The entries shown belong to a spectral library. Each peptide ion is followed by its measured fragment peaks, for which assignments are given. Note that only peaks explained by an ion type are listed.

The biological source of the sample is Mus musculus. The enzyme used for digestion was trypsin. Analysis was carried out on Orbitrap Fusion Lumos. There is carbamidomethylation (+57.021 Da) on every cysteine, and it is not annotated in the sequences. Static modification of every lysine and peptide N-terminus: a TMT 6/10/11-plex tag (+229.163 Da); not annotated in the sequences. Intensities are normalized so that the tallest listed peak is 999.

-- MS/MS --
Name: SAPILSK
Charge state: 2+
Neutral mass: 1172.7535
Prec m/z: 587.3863
|| Peak m/z || I(rel) || ion ||
|| 183.1497 || 91 || PI-CO internal ||
|| 211.1446 || 71 || PI internal ||
|| 230.1708 || 999 || cleaved tag ||
|| 282.1820 || 28 || API internal ||
|| 289.2081 || 171 || a1+ ||
|| 317.2032 || 543 || b1+ ||
|| 324.2292 || 34 || PIL internal ||
|| 360.2456 || 319 || a2+ ||
|| 370.2299 || 51 || b2-H2O+ ||
|| 376.2769 || 330 || y1+ ||
|| 388.2405 || 470 || b2+ ||
|| 463.3091 || 384 || y2+ ||
|| 485.2936 || 80 || b3+ ||
|| 570.3832 || 129 || a4+ ||
|| 576.3934 || 328 || y3+ ||
|| 578.3802 || 57 || parent-H2O++ ||
|| 598.3778 || 250 || b4+ ||
|| 683.4673 || 62 || a5+ ||
|| 689.4779 || 84 || y4+ ||
|| 711.4622 || 148 || b5+ ||
|| 786.5308 || 528 || y5+ ||
|| 798.4949 || 70 || b6+ ||
|| 857.5679 || 151 || y6+ ||
Confidence in the match: high

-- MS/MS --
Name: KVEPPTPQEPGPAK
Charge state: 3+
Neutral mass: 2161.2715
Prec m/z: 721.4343
|| Peak m/z || I(rel) || ion ||
|| 155.0818 || 85 || PG internal ||
|| 198.1240 || 140 || PQ-CO internal ||
|| 226.1190 || 216 || PQ internal ||
|| 230.1706 || 999 || cleaved tag ||
|| 272.6866 || 146 || y3++ ||
|| 294.2180 || 119 || b1++ ||
|| 296.1611 || 64 || PPT internal ||
|| 343.7531 || 93 || b2++ ||
|| 349.7232 || 114 || y5++ ||
|| 355.1614 || 110 || PQE internal ||
|| 376.2762 || 503 || y1+ ||
|| 408.2739 || 288 || b3++ ||
|| 430.2896 || 71 || y2-NH3+ ||
|| 447.3132 || 211 || y2+ ||
|| 456.8004 || 370 || b4++ ||
|| 544.3657 || 323 || y3+ ||
|| 546.8430 || 150 || b6-H2O++ ||
|| 555.8509 || 223 || b6++ ||
|| 587.4284 || 280 || b1+ ||
|| 601.3887 || 423 || y4+ ||
|| 686.4980 || 169 || b2+ ||
|| 698.4406 || 928 || y5+ ||
|| 809.4728 || 165 || y6-H2O+ ||
|| 815.5401 || 567 || b3+ ||
|| 938.5171 || 135 || y7-NH3+ ||
|| 1052.5930 || 141 || y8+ ||
|| 1110.6959 || 83 || b6+ ||
Confidence in the match: high

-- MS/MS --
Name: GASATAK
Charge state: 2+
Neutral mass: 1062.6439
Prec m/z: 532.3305
|| Peak m/z || I(rel) || ion ||
|| 230.1708 || 999 || cleaved tag ||
|| 259.1973 || 36 || a1+ ||
|| 287.1922 || 77 || b1+ ||
|| 330.2348 || 55 || a2+ ||
|| 358.2298 || 40 || b2+ ||
|| 376.2767 || 257 || y1+ ||
|| 417.2670 || 35 || a3+ ||
|| 445.2609 || 43 || b3+ ||
|| 447.3139 || 126 || y2+ ||
|| 488.3052 || 40 || a4+ ||
|| 516.2987 || 116 || b4+ ||
|| 523.3213 || 40 || parent-H2O++ ||
|| 530.3526 || 31 || y3-H2O+ ||
|| 548.3618 || 66 || y3+ ||
|| 589.3509 || 55 || a5+ ||
|| 617.3471 || 80 || b5+ ||
|| 688.3851 || 54 || b6+ ||
|| 777.4647 || 34 || y6+ ||
Confidence in the match: high

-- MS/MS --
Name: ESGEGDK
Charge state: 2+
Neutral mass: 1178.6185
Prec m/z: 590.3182
|| Peak m/z || I(rel) || ion ||
|| 230.1707 || 999 || cleaved tag ||
|| 331.2186 || 121 || a1+ ||
|| 359.2139 || 206 || b1+ ||
|| 376.2766 || 523 || y1+ ||
|| 446.2458 || 65 || b2+ ||
|| 491.3037 || 30 || y2+ ||
|| 503.2667 || 72 || b3+ ||
|| 548.3243 || 78 || y3+ ||
|| 581.3116 || 54 || parent-H2O++ ||
|| 604.3140 || 35 || a4+ ||
|| 632.3104 || 66 || b4+ ||
|| 661.3383 || 24 || a5+ ||
|| 677.3682 || 65 || y4+ ||
|| 689.3320 || 34 || b5+ ||
|| 734.3912 || 36 || y5+ ||
|| 804.3585 || 285 || b6+ ||
|| 821.4217 || 152 || y6+ ||
Confidence in the match: high

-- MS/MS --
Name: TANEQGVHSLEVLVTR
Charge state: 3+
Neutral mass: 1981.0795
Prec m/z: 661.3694
|| Peak m/z || I(rel) || ion ||
|| 158.0927 || 74 || y1-NH3+ ||
|| 173.1288 || 60 || SL-CO internal ||
|| 175.1193 || 368 || y1+ ||
|| 201.1238 || 103 || SL internal ||
|| 225.0987 || 183 || HS internal ||
|| 230.1707 || 578 || cleaved tag ||
|| 243.1344 || 58 || LE internal ||
|| 259.1406 || 115 || y2-NH3+ ||
|| 276.1673 || 76 || y2+ ||
|| 330.1667 || 99 || SLE internal ||
|| 331.2188 || 125 || b1+ ||
|| 342.2032 || 96 || LEV internal ||
|| 375.2359 || 70 || y3+ ||
|| 402.2558 || 162 || b2+ ||
|| 429.2353 || 102 || SLEV internal ||
|| 467.2255 || 57 || HSLE internal ||
|| 488.3202 || 103 || y4+ ||
|| 516.2991 || 363 || b3+ ||
|| 518.3019 || 92 || y9-H2O++ ||
|| 527.3071 || 75 || y9++ ||
|| 533.7789 || 156 || b8++ ||
|| 568.2893 || 113 || b9-H2O++ ||
|| 577.2949 || 160 || b9++ ||
|| 587.3887 || 251 || y5+ ||
|| 617.3467 || 177 || a4+ ||
|| 624.8317 || 58 || b10-H2O++ ||
|| 645.3417 || 368 || b4+ ||
|| 689.3521 || 61 || b11-H2O++ ||
|| 698.3585 || 195 || b11++ ||
|| 716.4314 || 245 || y6+ ||
|| 745.4057 || 93 || a5+ ||
|| 747.8925 || 54 || b12++ ||
|| 773.4008 || 286 || b5+ ||
|| 802.4273 || 83 || a6+ ||
|| 813.3959 || 55 || b6-NH3+ ||
|| 829.5156 || 382 || y7+ ||
|| 830.4220 || 999 || b6+ ||
|| 898.5366 || 84 || y8-H2O+ ||
|| 901.4951 || 317 || a7+ ||
|| 916.5473 || 893 || y8+ ||
|| 929.4900 || 465 || b7+ ||
|| 1035.5923 || 64 || y9-H2O+ ||
|| 1053.6064 || 384 || y9+ ||
|| 1209.6947 || 91 || y11+ ||
Confidence in the match: high